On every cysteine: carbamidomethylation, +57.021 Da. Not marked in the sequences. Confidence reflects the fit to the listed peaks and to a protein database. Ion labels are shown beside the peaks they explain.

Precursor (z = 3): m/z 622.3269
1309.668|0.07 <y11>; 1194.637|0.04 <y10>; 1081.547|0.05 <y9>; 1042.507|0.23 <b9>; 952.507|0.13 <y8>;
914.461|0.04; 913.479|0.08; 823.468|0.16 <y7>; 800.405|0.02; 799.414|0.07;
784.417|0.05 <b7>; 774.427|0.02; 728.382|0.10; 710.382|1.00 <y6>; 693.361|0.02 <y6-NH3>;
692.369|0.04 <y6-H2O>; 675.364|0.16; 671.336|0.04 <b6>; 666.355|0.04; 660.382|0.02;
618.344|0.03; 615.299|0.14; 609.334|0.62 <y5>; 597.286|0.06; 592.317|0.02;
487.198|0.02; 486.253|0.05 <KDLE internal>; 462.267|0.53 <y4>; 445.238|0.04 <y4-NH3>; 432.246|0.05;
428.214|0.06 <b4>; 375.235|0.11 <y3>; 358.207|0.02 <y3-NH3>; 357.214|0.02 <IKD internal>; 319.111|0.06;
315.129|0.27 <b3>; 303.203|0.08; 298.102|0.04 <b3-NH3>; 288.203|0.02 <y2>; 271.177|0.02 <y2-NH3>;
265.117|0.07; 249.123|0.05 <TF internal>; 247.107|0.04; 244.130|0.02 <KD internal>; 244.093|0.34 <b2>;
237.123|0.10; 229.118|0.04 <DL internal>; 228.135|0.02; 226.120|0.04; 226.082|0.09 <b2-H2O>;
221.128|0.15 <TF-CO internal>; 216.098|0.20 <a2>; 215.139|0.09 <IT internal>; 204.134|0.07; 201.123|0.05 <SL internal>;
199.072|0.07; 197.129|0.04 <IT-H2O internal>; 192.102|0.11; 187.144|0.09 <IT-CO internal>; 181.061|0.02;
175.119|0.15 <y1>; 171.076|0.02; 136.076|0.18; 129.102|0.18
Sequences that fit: {"NEAIKDLEEITFSSLR": "99%"}
Elemental formula: C81H133N21O29; Mass error: +0.6 ppm; Share of listed intensity explained: 72%; Bond coverage: 14 of 15; Protein: Large ribosomal subunit protein uL15 (rplO, A0A0B2E160); Position in protein: 81-96; Measured neutral mass: 1863.959 Da; Order not fixed by the main ion series: N1-E2

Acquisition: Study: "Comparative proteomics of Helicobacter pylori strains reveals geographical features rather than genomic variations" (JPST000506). Sample conditions: organism: Helicobacter pylori. Proteins were digested with trypsin.